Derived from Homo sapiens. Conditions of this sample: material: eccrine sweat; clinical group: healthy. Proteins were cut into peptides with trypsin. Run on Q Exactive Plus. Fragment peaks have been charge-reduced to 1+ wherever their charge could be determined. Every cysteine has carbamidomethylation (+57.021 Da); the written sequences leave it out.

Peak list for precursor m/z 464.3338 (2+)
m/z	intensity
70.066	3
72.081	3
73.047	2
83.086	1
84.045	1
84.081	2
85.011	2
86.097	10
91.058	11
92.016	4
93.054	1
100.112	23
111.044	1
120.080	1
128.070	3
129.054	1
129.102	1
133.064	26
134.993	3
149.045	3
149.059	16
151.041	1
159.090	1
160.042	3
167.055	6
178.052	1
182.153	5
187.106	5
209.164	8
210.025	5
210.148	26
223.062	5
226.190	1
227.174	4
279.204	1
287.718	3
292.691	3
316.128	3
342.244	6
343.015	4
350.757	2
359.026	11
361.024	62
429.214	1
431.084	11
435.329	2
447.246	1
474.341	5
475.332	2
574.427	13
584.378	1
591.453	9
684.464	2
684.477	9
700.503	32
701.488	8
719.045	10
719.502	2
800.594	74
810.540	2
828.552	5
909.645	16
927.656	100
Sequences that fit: none found